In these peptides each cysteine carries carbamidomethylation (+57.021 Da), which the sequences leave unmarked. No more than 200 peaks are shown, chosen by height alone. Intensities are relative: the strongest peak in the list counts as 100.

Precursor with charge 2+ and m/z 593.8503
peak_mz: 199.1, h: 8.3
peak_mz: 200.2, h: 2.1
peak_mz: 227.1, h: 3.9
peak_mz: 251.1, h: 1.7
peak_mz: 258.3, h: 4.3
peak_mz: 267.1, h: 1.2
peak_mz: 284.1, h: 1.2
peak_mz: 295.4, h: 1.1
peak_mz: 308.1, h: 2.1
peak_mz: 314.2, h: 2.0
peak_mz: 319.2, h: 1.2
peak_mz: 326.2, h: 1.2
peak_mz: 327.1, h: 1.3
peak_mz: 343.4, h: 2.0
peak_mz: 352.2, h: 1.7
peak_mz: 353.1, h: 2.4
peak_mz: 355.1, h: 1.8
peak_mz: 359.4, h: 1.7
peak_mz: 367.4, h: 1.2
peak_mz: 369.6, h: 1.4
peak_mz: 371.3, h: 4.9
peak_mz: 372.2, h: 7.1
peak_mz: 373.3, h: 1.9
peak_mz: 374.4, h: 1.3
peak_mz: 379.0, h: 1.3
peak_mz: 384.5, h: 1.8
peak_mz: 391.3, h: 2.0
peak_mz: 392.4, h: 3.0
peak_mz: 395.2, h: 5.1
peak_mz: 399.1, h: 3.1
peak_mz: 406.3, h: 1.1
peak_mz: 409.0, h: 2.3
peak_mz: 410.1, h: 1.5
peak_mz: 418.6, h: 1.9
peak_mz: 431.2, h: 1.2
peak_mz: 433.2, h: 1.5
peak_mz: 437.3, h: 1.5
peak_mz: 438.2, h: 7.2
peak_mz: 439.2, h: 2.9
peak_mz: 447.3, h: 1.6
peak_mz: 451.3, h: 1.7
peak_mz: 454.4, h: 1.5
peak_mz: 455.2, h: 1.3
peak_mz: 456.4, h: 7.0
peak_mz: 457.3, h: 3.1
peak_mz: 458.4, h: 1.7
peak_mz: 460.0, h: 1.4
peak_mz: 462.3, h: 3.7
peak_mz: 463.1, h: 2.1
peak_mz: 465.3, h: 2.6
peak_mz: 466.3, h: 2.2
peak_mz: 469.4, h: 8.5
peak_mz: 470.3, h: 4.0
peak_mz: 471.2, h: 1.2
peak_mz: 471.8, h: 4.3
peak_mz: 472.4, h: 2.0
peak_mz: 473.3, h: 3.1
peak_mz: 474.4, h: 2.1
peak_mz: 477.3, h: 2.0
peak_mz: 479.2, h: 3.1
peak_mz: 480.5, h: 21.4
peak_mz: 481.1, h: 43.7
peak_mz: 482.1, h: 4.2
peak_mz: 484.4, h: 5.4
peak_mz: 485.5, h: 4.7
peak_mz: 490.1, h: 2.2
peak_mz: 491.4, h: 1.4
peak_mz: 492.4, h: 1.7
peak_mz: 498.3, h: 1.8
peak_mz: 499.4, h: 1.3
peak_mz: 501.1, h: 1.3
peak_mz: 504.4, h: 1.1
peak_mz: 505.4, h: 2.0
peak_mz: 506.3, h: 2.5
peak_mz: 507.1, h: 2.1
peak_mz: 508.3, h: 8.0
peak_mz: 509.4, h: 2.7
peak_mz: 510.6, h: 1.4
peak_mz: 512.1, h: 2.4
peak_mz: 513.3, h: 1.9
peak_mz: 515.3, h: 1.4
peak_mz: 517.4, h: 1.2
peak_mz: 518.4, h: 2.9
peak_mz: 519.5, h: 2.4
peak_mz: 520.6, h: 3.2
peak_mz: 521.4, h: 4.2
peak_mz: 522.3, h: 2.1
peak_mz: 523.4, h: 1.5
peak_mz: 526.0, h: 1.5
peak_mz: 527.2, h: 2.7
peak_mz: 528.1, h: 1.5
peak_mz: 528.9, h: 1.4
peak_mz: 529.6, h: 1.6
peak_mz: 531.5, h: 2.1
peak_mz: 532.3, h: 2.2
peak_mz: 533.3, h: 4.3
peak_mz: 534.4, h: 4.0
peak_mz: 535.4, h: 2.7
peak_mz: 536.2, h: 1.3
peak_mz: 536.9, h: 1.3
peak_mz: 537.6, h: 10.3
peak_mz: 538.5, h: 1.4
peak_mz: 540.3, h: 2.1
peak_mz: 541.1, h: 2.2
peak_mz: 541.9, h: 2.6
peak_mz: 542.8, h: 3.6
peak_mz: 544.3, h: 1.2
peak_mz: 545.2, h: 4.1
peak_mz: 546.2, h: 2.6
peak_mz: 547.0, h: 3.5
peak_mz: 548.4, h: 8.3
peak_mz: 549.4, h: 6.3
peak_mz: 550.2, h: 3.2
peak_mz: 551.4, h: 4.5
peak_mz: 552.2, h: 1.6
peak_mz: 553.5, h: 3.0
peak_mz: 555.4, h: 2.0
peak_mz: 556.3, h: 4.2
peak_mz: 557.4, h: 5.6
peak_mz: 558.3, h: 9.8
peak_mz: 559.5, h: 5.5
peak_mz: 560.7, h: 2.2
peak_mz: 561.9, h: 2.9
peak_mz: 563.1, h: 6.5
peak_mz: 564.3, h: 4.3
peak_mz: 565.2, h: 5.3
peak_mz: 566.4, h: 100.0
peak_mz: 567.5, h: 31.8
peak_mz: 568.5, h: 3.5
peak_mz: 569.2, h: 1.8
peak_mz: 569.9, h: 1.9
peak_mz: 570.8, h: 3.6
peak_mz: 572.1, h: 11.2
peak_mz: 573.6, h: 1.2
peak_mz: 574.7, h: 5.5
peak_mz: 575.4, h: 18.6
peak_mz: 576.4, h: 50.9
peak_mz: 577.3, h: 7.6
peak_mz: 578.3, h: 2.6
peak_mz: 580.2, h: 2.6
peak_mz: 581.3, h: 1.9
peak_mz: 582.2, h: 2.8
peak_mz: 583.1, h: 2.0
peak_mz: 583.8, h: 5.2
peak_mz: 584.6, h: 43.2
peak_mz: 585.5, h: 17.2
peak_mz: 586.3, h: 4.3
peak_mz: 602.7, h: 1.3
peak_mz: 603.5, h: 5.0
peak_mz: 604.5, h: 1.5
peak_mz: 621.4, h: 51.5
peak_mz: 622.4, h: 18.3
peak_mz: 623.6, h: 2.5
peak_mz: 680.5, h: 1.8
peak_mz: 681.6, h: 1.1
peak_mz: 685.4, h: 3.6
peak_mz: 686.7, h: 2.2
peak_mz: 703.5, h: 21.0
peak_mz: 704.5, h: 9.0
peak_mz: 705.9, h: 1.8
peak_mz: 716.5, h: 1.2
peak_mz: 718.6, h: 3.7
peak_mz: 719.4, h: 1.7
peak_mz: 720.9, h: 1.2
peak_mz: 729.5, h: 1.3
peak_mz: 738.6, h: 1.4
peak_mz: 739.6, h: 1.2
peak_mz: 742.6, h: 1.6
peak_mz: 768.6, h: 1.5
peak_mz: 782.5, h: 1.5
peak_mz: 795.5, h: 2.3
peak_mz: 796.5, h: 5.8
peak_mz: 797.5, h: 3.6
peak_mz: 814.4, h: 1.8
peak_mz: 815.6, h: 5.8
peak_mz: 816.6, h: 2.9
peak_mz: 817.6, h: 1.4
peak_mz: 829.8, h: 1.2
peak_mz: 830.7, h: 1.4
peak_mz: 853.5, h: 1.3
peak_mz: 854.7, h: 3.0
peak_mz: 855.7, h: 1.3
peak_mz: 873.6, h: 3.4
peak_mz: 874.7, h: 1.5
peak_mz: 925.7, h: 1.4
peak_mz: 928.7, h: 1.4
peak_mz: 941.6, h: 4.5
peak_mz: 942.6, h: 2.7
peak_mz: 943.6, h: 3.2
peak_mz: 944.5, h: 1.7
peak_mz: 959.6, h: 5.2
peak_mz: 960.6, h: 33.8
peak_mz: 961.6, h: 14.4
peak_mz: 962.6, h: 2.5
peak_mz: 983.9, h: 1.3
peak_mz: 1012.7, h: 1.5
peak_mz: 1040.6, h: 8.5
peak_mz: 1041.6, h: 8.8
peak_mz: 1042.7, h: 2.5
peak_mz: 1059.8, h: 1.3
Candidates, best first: {"LISGIHPPPQK": "99%"}
Mods: none
Elemental formula: C55H91N15O14
Calculated monoisotopic mass: 1185.6870 Da
Bonds covered: 9 of 10
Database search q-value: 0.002
Source protein: PDZ domain-containing protein 8 (Pdzd8, B9EJ80)
Protein's organism: Mus musculus
Order not fixed by the main ion series: P9-Q10
Assigned peaks: 199.1 a2, 227.1 b2, 371.3 b4, 372.2 y3, 373.3 y3 iso1, 469.4 y4, 481.1 y9(2+), 484.4 b5, 537.6 y10(2+), 548.4 y5-H2O, 566.4 y5, 567.5 y5 iso1, 584.6 precursor-H2O(2+), 603.5 b6-H2O, 604.5 b6-H2O iso1, 621.4 b6, 622.4 b6 iso1, 703.5 y6, 704.5 y6 iso1, 815.6 b8, 873.6 y8, 874.7 y8 iso1, 943.6 y9-NH3, 944.5 y9-NH3 iso1, 960.6 y9, 961.6 y9 iso1, 1040.6 b10

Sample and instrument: The sample was sourced from Mus musculus. Recorded for this sample: strain: Neuro2A; material: cells; extract: anti-FLAG immunoprecipitate, SDS-PAGE separated. Protein digestion was performed with trypsin. Measurements were performed with LTQ Orbitrap as the instrument. Fragment tolerance: 0.5 m/z.